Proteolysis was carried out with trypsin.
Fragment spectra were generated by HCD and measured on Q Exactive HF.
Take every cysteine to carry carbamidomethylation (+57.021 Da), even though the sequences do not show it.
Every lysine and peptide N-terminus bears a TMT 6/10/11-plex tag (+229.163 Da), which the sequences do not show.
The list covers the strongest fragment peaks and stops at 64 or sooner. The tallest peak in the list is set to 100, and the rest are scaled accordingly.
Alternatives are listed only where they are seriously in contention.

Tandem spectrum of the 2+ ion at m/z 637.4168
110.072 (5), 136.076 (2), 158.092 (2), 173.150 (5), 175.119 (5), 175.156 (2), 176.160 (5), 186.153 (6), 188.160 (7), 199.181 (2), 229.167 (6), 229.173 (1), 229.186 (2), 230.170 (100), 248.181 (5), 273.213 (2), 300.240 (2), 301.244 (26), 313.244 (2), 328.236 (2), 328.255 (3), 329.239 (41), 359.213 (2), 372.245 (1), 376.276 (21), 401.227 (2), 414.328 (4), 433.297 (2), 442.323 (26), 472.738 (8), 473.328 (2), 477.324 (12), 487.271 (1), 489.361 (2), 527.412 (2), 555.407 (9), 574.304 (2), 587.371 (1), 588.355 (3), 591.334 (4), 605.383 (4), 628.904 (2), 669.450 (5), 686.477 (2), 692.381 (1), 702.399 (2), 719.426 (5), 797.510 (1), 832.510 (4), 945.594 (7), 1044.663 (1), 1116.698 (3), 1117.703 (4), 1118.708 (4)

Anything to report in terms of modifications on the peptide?
No reportable modification.

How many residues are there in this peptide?
The peptide has 7 residues.

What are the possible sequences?
VLLNQTK
Chance of being right: 0.99

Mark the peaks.
230.170 whole tag | 301.244 a1 | 329.239 b1 | 376.276 y1 | 414.328 a2 | 442.323 b2 | 477.324 y2 | 527.412 a3 | 555.407 b3 | 587.371 y3-H2O | 588.355 y3-NH3 | 605.383 y3 | 628.904 prec-NH3^2+ | 669.450 b4 | 702.399 y4-NH3 | 719.426 y4 | 797.510 b5 | 832.510 y5 | 945.594 y6

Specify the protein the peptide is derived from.
ABC transporter domain-containing protein (EHUX00137_LOCUS14760, A0A7S3W9T2), residues 443 to 449; it is shared, with other genes numbering 1.

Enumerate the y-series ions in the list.
y1, y2, y3, y4, y5 and y6.

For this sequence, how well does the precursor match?
The m/z should be 637.4158 in theory, so the error is +1.5 ppm.

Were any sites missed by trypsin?
Missed sites: 0.